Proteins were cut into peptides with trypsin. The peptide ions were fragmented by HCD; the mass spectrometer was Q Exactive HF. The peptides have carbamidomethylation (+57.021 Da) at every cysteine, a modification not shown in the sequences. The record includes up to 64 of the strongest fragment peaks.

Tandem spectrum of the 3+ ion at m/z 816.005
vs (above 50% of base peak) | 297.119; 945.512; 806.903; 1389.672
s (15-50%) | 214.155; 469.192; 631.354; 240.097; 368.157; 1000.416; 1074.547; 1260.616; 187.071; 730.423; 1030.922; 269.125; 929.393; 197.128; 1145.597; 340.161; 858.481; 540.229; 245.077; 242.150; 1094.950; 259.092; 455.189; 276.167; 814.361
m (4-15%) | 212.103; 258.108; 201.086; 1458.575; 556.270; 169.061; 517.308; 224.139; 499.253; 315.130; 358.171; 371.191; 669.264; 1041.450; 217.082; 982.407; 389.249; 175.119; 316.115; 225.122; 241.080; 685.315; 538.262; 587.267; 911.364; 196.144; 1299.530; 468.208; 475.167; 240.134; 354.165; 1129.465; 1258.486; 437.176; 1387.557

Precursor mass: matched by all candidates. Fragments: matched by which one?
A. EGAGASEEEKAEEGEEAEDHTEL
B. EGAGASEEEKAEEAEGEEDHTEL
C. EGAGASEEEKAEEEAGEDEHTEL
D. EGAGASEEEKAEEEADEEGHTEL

EGAGASEEEKAEEEADEEGHTEL, option D.

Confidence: 99%
Assigned peaks: 169.06 = b_2-H2O, 187.07 = b_2, 240.10 = b_3-H2O, 258.11 = b_3, 297.12 = b_4-H2O, 315.13 = b_4, 316.12 = int(EAD), 368.16 = b_5-H2O, 455.19 = b_6-H2O, 475.17 = int(SEEE), 499.25 = y_4, 538.26 = y_5-H2O, 556.27 = y_5, 685.32 = y_6, 814.36 = y_7, 911.36 = y_8-H2O, 929.39 = y_8, 982.41 = y_9-H2O, 1000.42 = y_9, 1030.92 = y_18^2+, 1041.45 = b_11-H2O, 1094.95 = y_20^2+, 1129.47 = y_10, 1258.49 = y_11, 1299.53 = b_13-H2O, 1387.56 = y_12, 1458.58 = y_13